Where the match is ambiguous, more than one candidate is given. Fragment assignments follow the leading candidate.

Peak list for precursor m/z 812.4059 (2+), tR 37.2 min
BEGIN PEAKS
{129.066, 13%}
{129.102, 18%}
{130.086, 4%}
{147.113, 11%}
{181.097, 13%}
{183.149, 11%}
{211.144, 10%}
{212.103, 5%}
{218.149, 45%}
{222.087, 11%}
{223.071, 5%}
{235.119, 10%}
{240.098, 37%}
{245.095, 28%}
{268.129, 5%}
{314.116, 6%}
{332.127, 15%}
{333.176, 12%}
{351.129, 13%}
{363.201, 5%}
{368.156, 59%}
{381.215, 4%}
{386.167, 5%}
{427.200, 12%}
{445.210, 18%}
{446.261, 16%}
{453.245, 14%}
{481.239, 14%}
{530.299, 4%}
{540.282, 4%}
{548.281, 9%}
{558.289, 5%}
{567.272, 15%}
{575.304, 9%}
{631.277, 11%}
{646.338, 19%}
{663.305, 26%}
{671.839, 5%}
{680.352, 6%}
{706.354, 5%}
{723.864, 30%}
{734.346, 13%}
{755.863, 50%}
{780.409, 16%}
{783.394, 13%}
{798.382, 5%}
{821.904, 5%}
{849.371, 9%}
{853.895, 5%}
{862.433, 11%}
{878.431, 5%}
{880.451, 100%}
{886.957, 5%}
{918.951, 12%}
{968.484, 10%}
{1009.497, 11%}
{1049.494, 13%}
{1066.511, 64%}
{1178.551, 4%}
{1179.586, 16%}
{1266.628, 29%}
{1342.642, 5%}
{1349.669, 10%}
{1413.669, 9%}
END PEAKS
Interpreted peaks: [(147.113, "y1 +K"), (218.149, "y2 +A"), (333.176, "y3 +D"), (446.261, "y4 +L"), (575.304, "y5 +E"), (646.338, "y6 +A"), (783.394, "y7 +H"), (880.451, "y8 +P"), (1009.497, "y9 +E"), (1066.511, "y10 +G"), (1179.586, "y11 +L"), (1266.628, "y12 +S"), (1413.669, "y13 +M[Oxidation]"), (755.863, "y14 2+ +P"), (211.144, "b2 +IP"), (445.210, "b4 +M[Oxidation]S"), (558.289, "b5 +L"), (1049.494, "b10"), (1178.551, "b11 +E"), (129.102, "y1-H2O"), (130.086, "y1-NH3"), (862.433, "y8-H2O"), (1349.669, "y13-CH4SO"), (723.864, "y14-CH4SO 2+"), (381.215, "b4-CH4SO"), (427.200, "b4-H2O"), (540.282, "b5-H2O"), (183.149, "a2"), (530.299, "a5"), (780.409, "precursor-CH4SO 2+"), (235.119, "internal PH"), (245.095, "internal PM[Oxidation]"), (314.116, "internal PM[Oxidation]S-H2O"), (332.127, "internal PM[Oxidation]S"), (548.281, "internal PHAEL"), (631.277, "internal PM[Oxidation]SLGE"), (663.305, "internal PHAELD")]
Candidate peptides:
#1 IPM[Oxidation]SLGEPHAELDAK: high
Formula: C70H114N18O24S; Calculated monoisotopic mass: 1622.7974 Da; Matched intensity: 69%; Protein: PIH1 domain-containing protein 1 (PIH1D1, Q9NWS0); Neutral mass: 1622.797 Da

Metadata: The sample comes from Homo sapiens. Protease used: trypsin. The peptide ions were fragmented by HCD.